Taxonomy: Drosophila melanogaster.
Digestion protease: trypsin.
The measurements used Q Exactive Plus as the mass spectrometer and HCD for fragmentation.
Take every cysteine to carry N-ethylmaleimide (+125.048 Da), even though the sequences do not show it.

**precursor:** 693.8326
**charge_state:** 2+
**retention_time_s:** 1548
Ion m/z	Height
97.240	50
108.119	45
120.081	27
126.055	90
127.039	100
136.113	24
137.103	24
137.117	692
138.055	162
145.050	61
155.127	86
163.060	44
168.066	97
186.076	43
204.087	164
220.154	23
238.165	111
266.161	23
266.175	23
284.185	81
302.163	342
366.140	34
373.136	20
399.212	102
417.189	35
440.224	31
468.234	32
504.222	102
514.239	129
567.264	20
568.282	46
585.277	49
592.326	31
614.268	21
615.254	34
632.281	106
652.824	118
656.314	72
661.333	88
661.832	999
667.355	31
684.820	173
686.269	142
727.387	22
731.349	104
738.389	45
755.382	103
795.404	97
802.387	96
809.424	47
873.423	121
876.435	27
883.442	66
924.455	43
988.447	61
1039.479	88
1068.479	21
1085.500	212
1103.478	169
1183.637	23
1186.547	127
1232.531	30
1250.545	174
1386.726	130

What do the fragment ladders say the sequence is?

Precursor m/z 693.8326 at 2+ works out to 1385.651 Da neutral mass.

y ladder from the C-terminus, baseline water + proton = 19.018:
y1 155.127: +136.109 = K(+8.01)
y2 302.163: +147.036 = M(+15.99)
y3 417.189: +115.026 = D
y4 504.222: +87.033 = S
y5 632.281: +128.059 = Q
y6 731.349: +99.068 = V
y7 802.387: +71.038 = A
y8 873.423: +71.036 = A
y9 988.447: +115.024 = D
y10 1103.478: +115.031 = D
y11 1250.545: +147.067 = F
Intact peptide (MH+) less the final y ion: 136.11 = K(+8.01)

b series, reading in from the N-terminus, initial value a proton (1.007):
b ion 284.185: +283.178 = residues left unassigned
b ion 399.212: +115.027 = D
b ion 514.239: +115.027 = D
b ion 585.277: +71.038 = A
b ion 656.314: +71.037 = A
b ion 755.382: +99.068 = V
b ion 883.442: +128.060 = Q
b ion 1085.500: +202.058 = a gap that could be A + M, or D + S
b ion 1232.531: +147.031 = M(+15.99)
Last b ion to MH+ minus water: 136.12 = K(+8.01)

So the match is K[+8.0142]FDDAAVQSDM[+15.9949]K[+8.0142], and its mass works out to 1385.647 Da.

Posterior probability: 99%
Assignments:
  155.13 y1
  302.16 y2
  417.19 y3
  504.22 y4
  632.28 y5
  731.35 y6
  802.39 y7
  873.42 y8
  988.45 y9
  1103.48 y10
  1250.55 y11
  284.19 b2
  399.21 b3
  514.24 b4
  585.28 b5
  656.31 b6
  755.38 b7
  883.44 b8
  1085.50 b10
  1232.53 b11
  137.12 y1-H2O
  238.17 y2-CH4SO
  440.22 y4-CH4SO
  568.28 y5-CH4SO
  614.27 y5-H2O
  615.25 y5-NH3
  667.36 y6-CH4SO
  738.39 y7-CH4SO
  809.42 y8-CH4SO
  924.46 y9-CH4SO
  1039.48 y10-CH4SO
  1186.55 y11-CH4SO
  266.18 b2-H2O
  567.26 b5-H2O
  1068.48 b10-NH3
  727.39 a7
  661.83 p-CH4SO 2+
  684.82 p-H2O 2+
  373.14 int(DDAA)
  120.08 Imm-F